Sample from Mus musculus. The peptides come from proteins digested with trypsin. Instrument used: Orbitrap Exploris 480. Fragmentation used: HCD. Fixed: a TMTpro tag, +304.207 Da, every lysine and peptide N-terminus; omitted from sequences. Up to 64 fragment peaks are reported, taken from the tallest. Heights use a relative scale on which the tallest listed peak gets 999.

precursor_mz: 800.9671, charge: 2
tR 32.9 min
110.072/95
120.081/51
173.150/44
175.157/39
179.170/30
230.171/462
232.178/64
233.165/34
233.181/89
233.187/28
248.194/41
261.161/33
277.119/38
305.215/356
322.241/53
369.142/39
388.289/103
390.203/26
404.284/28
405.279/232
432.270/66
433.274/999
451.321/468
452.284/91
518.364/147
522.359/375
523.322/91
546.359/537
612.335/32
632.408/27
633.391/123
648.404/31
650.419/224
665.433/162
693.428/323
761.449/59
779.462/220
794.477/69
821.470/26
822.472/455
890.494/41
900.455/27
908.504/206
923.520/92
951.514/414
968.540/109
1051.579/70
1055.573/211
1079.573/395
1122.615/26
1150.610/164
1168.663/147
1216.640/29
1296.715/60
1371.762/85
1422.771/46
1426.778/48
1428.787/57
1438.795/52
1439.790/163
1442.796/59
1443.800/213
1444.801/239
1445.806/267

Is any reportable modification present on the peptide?
No modification to report.

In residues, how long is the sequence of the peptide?
The peptide has 8 residues.

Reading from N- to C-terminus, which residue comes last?
Lysine, symbol K.

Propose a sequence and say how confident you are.
QLFEEQAK
Probability correct: 99%

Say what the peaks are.
120.081 immonium F, 233.165 internal-LF-CO, 261.161 internal-LF, 277.119 internal-FE, 305.215 whole tag, 390.203 internal-LFE, 405.279 a1, 433.274 b1, 451.321 y1, 518.364 a2, 522.359 y2, 546.359 b2, 632.408 y3-H2O, 633.391 y3-NH3, 650.419 y3, 665.433 a3, 693.428 b3, 761.449 y4-H2O, 779.462 y4, 794.477 a4, 822.472 b4, 890.494 y5-H2O, 908.504 y5, 923.520 a5, 951.514 b5, 1051.579 a6, 1055.573 y6, 1079.573 b6, 1122.615 a7, 1150.610 b7, 1168.663 y7

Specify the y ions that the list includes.
y1, y2, y3, y4, y5, y6 and y7.

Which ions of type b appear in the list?
b1, b2, b3, b4, b5, b6 and b7.

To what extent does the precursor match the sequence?
Referenced to the computed m/z of 800.9632, the error is +4.9 ppm.